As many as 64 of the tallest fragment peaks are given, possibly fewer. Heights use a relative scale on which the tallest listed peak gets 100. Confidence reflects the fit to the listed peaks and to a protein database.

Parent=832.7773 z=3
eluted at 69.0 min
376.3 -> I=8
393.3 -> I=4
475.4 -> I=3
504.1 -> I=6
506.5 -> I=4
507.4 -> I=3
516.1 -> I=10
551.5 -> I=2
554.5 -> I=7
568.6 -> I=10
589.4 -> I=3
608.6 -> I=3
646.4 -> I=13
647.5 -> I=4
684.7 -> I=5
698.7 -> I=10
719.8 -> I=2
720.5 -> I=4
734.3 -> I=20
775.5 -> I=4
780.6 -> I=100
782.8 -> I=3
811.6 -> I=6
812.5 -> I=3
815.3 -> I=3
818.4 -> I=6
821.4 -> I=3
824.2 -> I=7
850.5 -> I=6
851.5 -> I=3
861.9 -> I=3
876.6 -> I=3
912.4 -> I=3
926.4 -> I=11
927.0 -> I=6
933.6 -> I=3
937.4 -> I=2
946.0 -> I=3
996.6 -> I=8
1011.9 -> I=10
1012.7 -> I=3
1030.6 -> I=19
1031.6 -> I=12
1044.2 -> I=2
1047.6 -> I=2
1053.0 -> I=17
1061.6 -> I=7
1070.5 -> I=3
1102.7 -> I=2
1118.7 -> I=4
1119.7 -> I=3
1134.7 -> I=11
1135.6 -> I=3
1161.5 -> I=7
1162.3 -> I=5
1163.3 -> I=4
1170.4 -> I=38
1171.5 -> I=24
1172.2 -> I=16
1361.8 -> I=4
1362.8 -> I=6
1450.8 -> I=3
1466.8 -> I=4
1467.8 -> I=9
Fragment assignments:
- 376.3: y1+
- 475.4: y2+
- 646.4: y4+
- 775.5: y5+
- 876.6: y6+
- 933.6: y7+
- 1030.6: y8+
- 516.1: y8++
- 551.5: y9++
- 1361.8: y11+
- 824.2: y13++
- 1053.0: y17++
- 393.3: b1+
- 506.5: b2+
- 850.5: b5+
- 568.6: b7++
- 698.7: b9++
- 1466.8: b10+
- 734.3: b10++
- 926.4: b14++
- 1011.9: b16++
- 1118.7: b7-NH3+
- 647.5: y4+ isotope
- 851.5: b5+ isotope
- 1031.6: y8+ isotope
- 1119.7: b7-NH3+ isotope
Leading candidate: [+229.1629]-YLTNEREPYAPGTEGNVK[+229.1629]
Match probability: 0.99
Modified residues: a TMT 6/10/11-plex tag on the N-terminus and a TMT 6/10/11-plex tag on K18
Formula: C105[13C]8H176N26[15N]2O35
Theoretical neutral mass: 2495.3062 Da
Precursor error: +1.6 ppm
Matched intensity: 38%
Protein match: Zinc finger and BTB domain-containing protein 11 (ZBTB11, O95625)
Position in protein: 13-30
Observed mass: 2495.310 Da
Residues whose order the peaks leave open: T3-E5, R6-E7, P8-Y9, G15-N16

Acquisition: The sample was taken from Homo sapiens. The sample: run type: fraction series; strain: Jurkat; material: cells; health: T-cell acute lymphoblastic leukemia cell line; time: 4 hours; tmt channels: vehicle (DMSO) x3, ALV1 1 µM, ALV2 1 µM; fraction: 14. The sample was digested using trypsin. Instrument: Orbitrap Fusion Lumos, CID. Expect fragment mass errors of up to 0.5 m/z.